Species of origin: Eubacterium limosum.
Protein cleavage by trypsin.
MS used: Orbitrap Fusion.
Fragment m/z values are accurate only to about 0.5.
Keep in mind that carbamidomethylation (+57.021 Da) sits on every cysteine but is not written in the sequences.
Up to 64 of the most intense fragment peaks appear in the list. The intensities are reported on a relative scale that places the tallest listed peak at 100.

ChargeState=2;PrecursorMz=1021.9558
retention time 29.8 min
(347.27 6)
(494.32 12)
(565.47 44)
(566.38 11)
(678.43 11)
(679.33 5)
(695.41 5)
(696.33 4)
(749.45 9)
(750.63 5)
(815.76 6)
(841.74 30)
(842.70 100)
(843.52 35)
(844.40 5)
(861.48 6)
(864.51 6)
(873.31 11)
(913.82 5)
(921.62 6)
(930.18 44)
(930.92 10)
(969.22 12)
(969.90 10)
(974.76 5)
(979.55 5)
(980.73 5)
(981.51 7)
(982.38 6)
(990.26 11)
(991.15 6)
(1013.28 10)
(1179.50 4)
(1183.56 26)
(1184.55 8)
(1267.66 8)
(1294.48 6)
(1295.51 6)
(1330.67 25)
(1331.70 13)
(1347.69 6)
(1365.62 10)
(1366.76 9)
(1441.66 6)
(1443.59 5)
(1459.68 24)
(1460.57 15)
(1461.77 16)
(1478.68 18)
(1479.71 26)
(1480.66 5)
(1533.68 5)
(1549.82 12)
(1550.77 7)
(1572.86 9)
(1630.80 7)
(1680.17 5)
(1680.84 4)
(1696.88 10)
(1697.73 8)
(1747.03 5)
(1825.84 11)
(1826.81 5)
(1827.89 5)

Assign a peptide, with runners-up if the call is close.
AINDGLEM[Oxidation]GM[Oxidation]DDAIAFEAK
ID confidence: 99%
Runners-up: nothing close

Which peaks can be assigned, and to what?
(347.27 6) [y3+]
(494.32 12) [y4+]
(565.47 44) [y5+]
(566.38 11) [n/a]
(678.43 11) [y6+]
(679.33 5) [y6+ 13C]
(695.41 5) [b7-H2O+]
(696.33 4) [n/a]
(749.45 9) [y7+]
(750.63 5) [y7+ 13C]
(815.76 6) [n/a]
(841.74 30) [n/a]
(842.70 100) [n/a]
(843.52 35) [n/a]
(844.40 5) [n/a]
(861.48 6) [n/a]
(864.51 6) [y8+]
(873.31 11) [y16++]
(913.82 5) [n/a]
(921.62 6) [n/a]
(930.18 44) [y17++]
(930.92 10) [n/a]
(969.22 12) [n/a]
(969.90 10) [n/a]
(974.76 5) [n/a]
(979.55 5) [y9+]
(980.73 5) [n/a]
(981.51 7) [n/a]
(982.38 6) [n/a]
(990.26 11) [n/a]
(991.15 6) [n/a]
(1013.28 10) [prec-H2O++]
(1179.50 4) [b11+]
(1183.56 26) [y11+]
(1184.55 8) [y11+ 13C]
(1267.66 8) [n/a]
(1294.48 6) [b12+]
(1295.51 6) [b12+ 13C]
(1330.67 25) [y12+]
(1331.70 13) [y12+ 13C]
(1347.69 6) [b13-H2O+]
(1365.62 10) [b13+]
(1366.76 9) [b13+ 13C]
(1441.66 6) [y13-H2O+]
(1443.59 5) [n/a]
(1459.68 24) [y13+]
(1460.57 15) [y13+ 13C]
(1461.77 16) [b14-NH3+]
(1478.68 18) [b14+]
(1479.71 26) [n/a]
(1480.66 5) [n/a]
(1533.68 5) [n/a]
(1549.82 12) [b15+]
(1550.77 7) [b15+ 13C]
(1572.86 9) [y14+]
(1630.80 7) [n/a]
(1680.17 5) [n/a]
(1680.84 4) [n/a]
(1696.88 10) [b16+]
(1697.73 8) [b16+ 13C]
(1747.03 5) [n/a]
(1825.84 11) [b17+]
(1826.81 5) [b17+ 13C]
(1827.89 5) [n/a]

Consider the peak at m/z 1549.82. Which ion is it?
The peak at m/z 1549.82 is b15+: the first 15 residues (AINDGLEMGMDDAIA), charge 1+.